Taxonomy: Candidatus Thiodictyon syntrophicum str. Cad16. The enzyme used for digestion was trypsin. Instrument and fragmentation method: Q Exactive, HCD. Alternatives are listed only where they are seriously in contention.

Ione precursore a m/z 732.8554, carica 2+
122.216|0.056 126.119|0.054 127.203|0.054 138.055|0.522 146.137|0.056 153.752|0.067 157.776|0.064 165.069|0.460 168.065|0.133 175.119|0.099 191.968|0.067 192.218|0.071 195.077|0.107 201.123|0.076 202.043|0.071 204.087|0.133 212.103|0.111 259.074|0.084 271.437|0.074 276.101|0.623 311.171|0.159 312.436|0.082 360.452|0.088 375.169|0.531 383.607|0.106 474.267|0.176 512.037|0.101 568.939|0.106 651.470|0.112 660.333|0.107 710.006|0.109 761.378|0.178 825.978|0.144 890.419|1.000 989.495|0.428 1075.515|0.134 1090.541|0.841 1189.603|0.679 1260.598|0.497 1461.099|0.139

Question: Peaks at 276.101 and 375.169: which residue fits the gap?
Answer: They sit 99.068 apart, and that matches valine (V) (residue mass 99.068).

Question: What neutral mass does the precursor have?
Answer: The expression (m/z − 1.00728) × 2 evaluates to 1463.696 Da.

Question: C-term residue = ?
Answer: R = arginine.

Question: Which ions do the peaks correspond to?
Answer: 175.119 -> y(1) +R, 474.267 -> y(4) +GLE, 660.333 -> y(6) +GE, 761.378 -> y(7) +T, 890.419 -> y(8) +E, 989.495 -> y(9) +V, 1090.541 -> y(10) +T, 1189.603 -> y(11) +V, 276.101 -> b(2) +M[+15.9949]Q, 375.169 -> b(3) +V, 212.103 -> b(2)-CH4SO, 259.074 -> b(2)-NH3, 311.171 -> b(3)-CH4SO, 201.123 -> internal VT

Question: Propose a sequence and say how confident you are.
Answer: M[+15.9949]QVTVETGEGLER
Confidence: high, 99%

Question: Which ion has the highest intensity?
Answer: The peak at m/z 890.419 is assigned to y(8), which represents the last 8 residues (ETGEGLER), charge 1+.

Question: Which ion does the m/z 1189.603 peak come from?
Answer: That's y(11) at m/z 1189.603, in other words the last 11 residues (VTVETGEGLER), charge 1+.

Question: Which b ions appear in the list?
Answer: b2 and b3.

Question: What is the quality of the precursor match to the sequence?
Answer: That is an error of +2.5 ppm, since the calculated m/z is 732.8536.